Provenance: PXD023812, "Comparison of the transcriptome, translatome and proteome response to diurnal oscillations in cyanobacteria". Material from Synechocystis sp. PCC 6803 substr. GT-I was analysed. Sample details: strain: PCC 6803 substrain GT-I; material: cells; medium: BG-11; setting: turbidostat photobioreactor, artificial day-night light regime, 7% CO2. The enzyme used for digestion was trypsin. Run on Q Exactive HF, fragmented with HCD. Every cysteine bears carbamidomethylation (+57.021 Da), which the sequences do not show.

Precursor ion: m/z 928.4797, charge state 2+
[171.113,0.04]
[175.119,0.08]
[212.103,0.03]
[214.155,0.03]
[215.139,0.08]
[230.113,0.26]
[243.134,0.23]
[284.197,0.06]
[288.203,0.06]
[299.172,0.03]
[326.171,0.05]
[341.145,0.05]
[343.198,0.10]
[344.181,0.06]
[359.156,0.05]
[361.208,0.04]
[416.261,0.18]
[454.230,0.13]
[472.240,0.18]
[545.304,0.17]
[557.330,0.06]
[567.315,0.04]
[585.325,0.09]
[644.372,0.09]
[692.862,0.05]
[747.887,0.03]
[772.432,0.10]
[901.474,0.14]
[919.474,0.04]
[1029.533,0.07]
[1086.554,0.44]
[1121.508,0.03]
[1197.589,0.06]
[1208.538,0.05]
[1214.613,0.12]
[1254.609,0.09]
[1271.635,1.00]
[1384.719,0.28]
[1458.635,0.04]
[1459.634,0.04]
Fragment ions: 175.119 = y1, 212.103 = internal-TQ-H2O, 215.139 = a2, 230.113 = internal-TQ, 243.134 = b2, 288.203 = y2, 299.172 = internal-QIG, 326.171 = b3-H2O, 341.145 = internal-ETQ-H2O, 343.198 = internal-TQI, 344.181 = b3, 359.156 = internal-ETQ, 416.261 = y4, 454.230 = b4-H2O, 472.240 = b4, 545.304 = y5, 557.330 = a5, 567.315 = b5-H2O, 585.325 = b5, 644.372 = y6, 692.862 = y13²⁺, 747.887 = y14-H2O²⁺, 772.432 = y7, 901.474 = y8, 919.474 = prec-H2O²⁺, 1029.533 = y9, 1086.554 = y10, 1197.589 = y11-NH3, 1214.613 = y11, 1254.609 = y12-NH3, 1271.635 = y12, 1384.719 = y13
Top candidate: LETQIGQGQEQVEGALR - 0.99
Mods: none
Calculated mass: 1854.9436 Da
Error: +0.7 ppm
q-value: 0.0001
Organism: Synechocystis sp.
Probably co-isolated: VALLSYSSGSSGQGADVEK [z=2] - 171.113 = b2, 284.197 = b3, 1121.508 = y12, 1208.538 = y13, 1458.635 = y15